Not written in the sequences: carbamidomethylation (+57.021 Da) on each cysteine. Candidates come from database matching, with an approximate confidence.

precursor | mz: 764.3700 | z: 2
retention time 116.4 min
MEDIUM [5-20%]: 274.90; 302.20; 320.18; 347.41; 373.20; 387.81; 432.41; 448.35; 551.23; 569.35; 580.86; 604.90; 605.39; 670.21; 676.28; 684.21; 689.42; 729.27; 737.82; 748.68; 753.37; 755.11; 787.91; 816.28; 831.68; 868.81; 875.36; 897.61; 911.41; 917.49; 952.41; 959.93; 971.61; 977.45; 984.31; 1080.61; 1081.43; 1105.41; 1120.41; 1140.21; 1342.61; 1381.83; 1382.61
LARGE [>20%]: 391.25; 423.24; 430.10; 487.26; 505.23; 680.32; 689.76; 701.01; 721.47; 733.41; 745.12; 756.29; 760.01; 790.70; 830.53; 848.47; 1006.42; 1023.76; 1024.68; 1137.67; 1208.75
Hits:
* TAFAGGPFVEQFEK	0.99
Modifications: none
Elemental formula: C72H102N16O21
Calculated monoisotopic mass: 1526.7405 Da
Share of listed intensity explained: 52%
Bond coverage: 8 of 13
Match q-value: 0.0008
Taxon: Desulfonema magnum
Measured neutral mass: 1526.725 Da
Residues the ladder does not order: T1-F3, P7-V9, F12-E13
Peaks accounted for: 1137.67 (y10), 680.32 (y5), 756.29 (prec-17^2), 848.47 (b9), 487.26 (b6-18), 430.10 (b5-18), 505.23 (b6), 830.53 (b9-18), 391.25 (b4), 423.24 (y3), 1208.75 (y11), 1023.76 (y8), 1381.83 (b13), 373.20 (b4-18), 302.20 (b3-18), 551.23 (y4), 320.18 (b3), 977.45 (b10), 1080.61 (y9), 604.90 (y11^2), 831.68 (b9-18 iso1), 569.35 (y10^2), 1081.43 (y9 iso1), 448.35 (b5), 1105.41 (b11)

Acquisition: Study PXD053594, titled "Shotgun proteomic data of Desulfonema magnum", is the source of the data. Species: Desulfonema magnum str. Montpellier. Recorded for this sample: material: cells; medium: benzoate; extract: whole-cell lysate, in-solution tryptic digest (shotgun). Protease: trypsin. For these measurements the instrument was Bruker Daltonics amaZon series. Fragments were measured at unit resolution, so match them within 0.5 m/z.